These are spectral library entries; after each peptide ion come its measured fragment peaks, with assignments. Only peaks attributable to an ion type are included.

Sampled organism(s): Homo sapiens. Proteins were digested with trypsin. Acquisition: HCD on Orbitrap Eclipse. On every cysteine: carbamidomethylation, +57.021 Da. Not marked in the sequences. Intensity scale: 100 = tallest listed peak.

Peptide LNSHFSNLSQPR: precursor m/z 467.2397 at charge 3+
Mz 120.0805 Int 30 = F immonium
Mz 175.1188 Int 32 = y1
Mz 255.1448 Int 25 = y2-NH3
Mz 272.1708 Int 51 = y2
Mz 298.1406 Int 34 = b3-NH3
Mz 400.2315 Int 26 = y3
Mz 487.2610 Int 100 = y4
Mz 543.2783 Int 16 = y9^2+
Mz 599.2942 Int 14 = b5
Mz 714.3844 Int 20 = y6
Mz 783.3519 Int 14 = b7-NH3
Mz 800.3640 Int 21 = b7
Mz 801.4267 Int 35 = y7
Mz 948.4887 Int 39 = y8
Confidence in the match: confident

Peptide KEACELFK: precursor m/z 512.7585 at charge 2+
Mz 120.0804 Int 35 = F immonium
Mz 129.1020 Int 100 = y1-H2O
Mz 130.0860 Int 31 = y1-NH3
Mz 147.1128 Int 52 = y1
Mz 240.1343 Int 9 = b2-H2O
Mz 294.1800 Int 22 = y2
Mz 361.1186 Int 13 = int EAC
Mz 407.2635 Int 12 = y3
Mz 504.2497 Int 27 = precursor-NH3^2+
Mz 618.2520 Int 13 = b5
Mz 696.3419 Int 8 = y5
Mz 731.3466 Int 15 = b6
Mz 767.3760 Int 34 = y6
Mz 896.4178 Int 45 = y7
Confidence in the match: confident

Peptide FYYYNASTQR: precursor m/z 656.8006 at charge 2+
Mz 120.0805 Int 47 = F immonium
Mz 136.0752 Int 83 = Y immonium
Mz 175.1190 Int 12 = y1
Mz 283.1435 Int 83 = a2
Mz 311.1391 Int 37 = b2
Mz 474.2073 Int 9 = b3
Mz 491.2535 Int 17 = y4
Mz 562.2932 Int 22 = y5
Mz 676.3384 Int 59 = y6
Mz 839.3968 Int 81 = y7
Mz 1002.4576 Int 100 = y8
Mz 1165.5227 Int 16 = y9
Confidence in the match: confident

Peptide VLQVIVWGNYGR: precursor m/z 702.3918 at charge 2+
Mz 136.0752 Int 100 = Y immonium
Mz 159.0915 Int 25 = W immonium
Mz 175.1185 Int 42 = y1
Mz 185.1644 Int 51 = a2
Mz 213.1601 Int 36 = b2
Mz 242.1476 Int 43 = int LQ
Mz 341.2186 Int 79 = b3
Mz 440.2828 Int 52 = b4
Mz 566.2599 Int 50 = y5
Mz 752.3456 Int 76 = y6
Mz 851.4163 Int 86 = y7
Mz 964.4921 Int 78 = y8
Mz 1063.5740 Int 75 = y9
Confidence in the match: confident